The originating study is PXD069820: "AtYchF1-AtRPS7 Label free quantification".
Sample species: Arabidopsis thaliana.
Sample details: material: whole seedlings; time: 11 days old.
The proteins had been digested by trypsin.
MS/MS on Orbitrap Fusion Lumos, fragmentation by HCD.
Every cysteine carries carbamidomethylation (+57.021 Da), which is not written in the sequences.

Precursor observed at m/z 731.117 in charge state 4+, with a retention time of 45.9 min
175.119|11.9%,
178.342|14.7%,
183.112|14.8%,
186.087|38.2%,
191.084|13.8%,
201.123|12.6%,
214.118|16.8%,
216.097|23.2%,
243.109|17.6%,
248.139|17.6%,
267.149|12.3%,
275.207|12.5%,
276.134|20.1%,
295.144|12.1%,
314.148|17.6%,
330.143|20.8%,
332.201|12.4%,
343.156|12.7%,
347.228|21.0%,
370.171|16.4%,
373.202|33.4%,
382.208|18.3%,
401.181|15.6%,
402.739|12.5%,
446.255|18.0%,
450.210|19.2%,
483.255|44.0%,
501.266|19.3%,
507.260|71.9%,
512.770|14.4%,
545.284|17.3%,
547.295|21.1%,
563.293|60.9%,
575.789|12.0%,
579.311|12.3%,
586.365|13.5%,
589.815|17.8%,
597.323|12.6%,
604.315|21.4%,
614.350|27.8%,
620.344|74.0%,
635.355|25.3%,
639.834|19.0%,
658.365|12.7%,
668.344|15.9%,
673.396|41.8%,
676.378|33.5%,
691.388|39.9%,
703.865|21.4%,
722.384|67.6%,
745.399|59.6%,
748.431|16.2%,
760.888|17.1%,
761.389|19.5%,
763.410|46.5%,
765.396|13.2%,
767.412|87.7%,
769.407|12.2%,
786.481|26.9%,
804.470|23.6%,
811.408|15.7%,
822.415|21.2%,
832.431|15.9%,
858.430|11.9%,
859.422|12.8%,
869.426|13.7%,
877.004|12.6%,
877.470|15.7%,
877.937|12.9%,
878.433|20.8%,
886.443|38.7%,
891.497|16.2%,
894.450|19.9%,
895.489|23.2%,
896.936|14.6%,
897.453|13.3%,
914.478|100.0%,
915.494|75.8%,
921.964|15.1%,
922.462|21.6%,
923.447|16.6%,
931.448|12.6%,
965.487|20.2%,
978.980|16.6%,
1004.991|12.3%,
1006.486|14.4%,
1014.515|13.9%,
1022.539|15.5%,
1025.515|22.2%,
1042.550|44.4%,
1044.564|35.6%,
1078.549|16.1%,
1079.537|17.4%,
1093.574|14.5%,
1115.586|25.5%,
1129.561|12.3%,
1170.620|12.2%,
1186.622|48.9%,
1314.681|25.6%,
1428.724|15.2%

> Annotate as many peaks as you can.
y3 +TVK (347.23) | y4 +C (507.26) | y5 +I (620.34) | y6 +F (767.41) | y7 +F (914.48) | y9 +SQ (1129.56) | b7 (691.39) | b8 +L (804.47) | b8++ (402.74) | b9 +S (891.50) | b9++ (446.26) | b10 +M (1022.54) | b11 +A (1093.57) | b11++ (547.30) | b12++ +N (604.32) | b13++ +A (639.83) | b14++ +G (668.34) | b15++ +A (703.87) | b16++ +N (760.89) | b17++ +T (811.41) | b19++ +NG (896.94) | y7-NH3 (897.45) | y8-NH3 (1025.52) | y8-H2O++ (512.77) | b18-H2O++ (859.42) | b20-H2O++ (931.45) | int(NAG) (243.11) | int(ANAG) (314.15) | int(NTN) (330.14) | b16++ 13C (761.39)

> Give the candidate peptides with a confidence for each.
- KHTGPGILSMANAGANTNGSQFFICTVK | 99%
Another precursor seems to contribute: QFAAEEISAQVLR (2+, m/z 731.39): y1 (175.12) | b2 (276.13) | y5 (586.37) | y6 (673.40) | y7 (786.48) | y9 (1044.56)